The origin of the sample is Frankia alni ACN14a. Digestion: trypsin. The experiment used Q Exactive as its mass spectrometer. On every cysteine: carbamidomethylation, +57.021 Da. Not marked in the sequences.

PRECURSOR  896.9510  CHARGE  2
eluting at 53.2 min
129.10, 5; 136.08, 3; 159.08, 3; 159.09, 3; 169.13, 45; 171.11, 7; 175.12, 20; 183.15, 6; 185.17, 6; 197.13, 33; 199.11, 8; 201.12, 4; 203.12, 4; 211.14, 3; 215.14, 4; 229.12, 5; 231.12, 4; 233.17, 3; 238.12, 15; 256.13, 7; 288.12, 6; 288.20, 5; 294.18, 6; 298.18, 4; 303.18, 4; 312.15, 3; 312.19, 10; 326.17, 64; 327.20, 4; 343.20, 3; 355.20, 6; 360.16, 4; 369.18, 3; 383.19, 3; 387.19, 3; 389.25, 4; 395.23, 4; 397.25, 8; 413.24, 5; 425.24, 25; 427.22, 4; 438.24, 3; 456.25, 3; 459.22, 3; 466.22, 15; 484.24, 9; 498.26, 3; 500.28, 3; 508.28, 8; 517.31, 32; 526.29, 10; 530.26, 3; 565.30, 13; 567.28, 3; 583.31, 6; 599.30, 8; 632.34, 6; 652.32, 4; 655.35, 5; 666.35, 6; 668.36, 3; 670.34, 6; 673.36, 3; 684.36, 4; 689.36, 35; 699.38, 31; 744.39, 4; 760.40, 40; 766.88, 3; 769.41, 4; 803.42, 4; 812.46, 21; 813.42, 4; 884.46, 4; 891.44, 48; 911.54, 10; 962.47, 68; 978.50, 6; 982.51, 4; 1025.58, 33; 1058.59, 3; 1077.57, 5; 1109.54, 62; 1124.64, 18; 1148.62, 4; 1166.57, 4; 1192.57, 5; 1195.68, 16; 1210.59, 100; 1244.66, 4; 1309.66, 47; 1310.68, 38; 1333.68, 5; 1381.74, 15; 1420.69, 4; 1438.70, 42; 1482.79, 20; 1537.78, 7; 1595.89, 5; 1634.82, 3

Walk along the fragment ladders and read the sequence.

At charge 2+, a precursor m/z of 896.9510 gives a neutral mass of 1791.887 Da.

y ions, from the C-terminus, starting at water plus a proton (19.018):
y1 175.12: +156.10 = R
y2 288.20: +113.08 = L/I
y3 389.25: +101.05 = T
y4 517.31: +128.06 = Q
y5 632.34: +115.03 = D
y6 689.36: +57.02 = G
y7 760.40: +71.04 = A
y8 891.44: +131.04 = M
y9 962.47: +71.03 = A
y10 1109.54: +147.07 = F
y11 1210.59: +101.05 = T
y12 1309.66: +99.07 = V
y13 1438.70: +129.04 = E
y14 1537.78: +99.08 = V
y15 1634.82: +97.04 = P
The whole peptide (MH+) lies 158.07 above the last y ion, matching possibly A + S, or G + T (order not shown)

b ions: N-terminus first, starting mass one proton (1.007):
b2 159.08: +158.07 = possibly A + S, or G + T (order not shown)
b3 256.13: +97.05 = P
b4 355.20: +99.07 = V
b5 484.24: +129.04 = E
b6 583.31: +99.07 = V
b7 684.36: +101.05 = T

These singly charged ions give only part of the sequence: (158.07 Da)PVEVTFAMAGDQTLR. L = Leu or Ile.

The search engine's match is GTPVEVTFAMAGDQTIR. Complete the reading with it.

158.07 = GT (calculated 158.069)
Whole peptide: calculated 1791.883 Da, measured 1791.887.

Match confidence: very high, 99%
Fragment matches:
- 159.08: b_2
- 169.13: int PV-28
- 175.12: y_1
- 197.13: int PV
- 201.12: int VT
- 215.14: int TI
- 229.12: int VE
- 238.12: b_3-18
- 256.13: b_3
- 288.20: y_2
- 298.18: int TPV
- 326.17: int PVE
- 327.20: a_4
- 343.20: int QTI
- 355.20: b_4
- 389.25: y_3
- 425.24: int PVEV
- 427.22: int TPVE
- 456.25: a_5
- 484.24: b_5
- 500.28: y_4-17
- 517.31: y_4
- 526.29: int PVEVT
- 565.30: b_6-18
- 583.31: b_6
- 632.34: y_5
- 666.35: b_7-18
- 673.36: int PVEVTF
- 684.36: b_7
- 689.36: y_6
- 760.40: y_7
- 813.42: b_8-18
- 884.46: b_9-18
- 891.44: y_8
- 962.47: y_9
- 1109.54: y_10
- 1192.57: y_11-18
- 1210.59: y_11
- 1309.66: y_12
- 1420.69: y_13-18
- 1438.70: y_13
- 1537.78: y_14
- 1634.82: y_15
Probably co-isolated: TPITADAVNVLPVAEAGR (2+), giving b_2 199.11, y_3 303.18, b_3 312.19, b_4 413.24, b_6 599.30, b_7 670.34, y_7 699.38, b_8 769.41, y_8 812.46, y_9 911.54, y_10 1025.58, y_11 1124.64, y_12 1195.68, y_14 1381.74, y_15 1482.79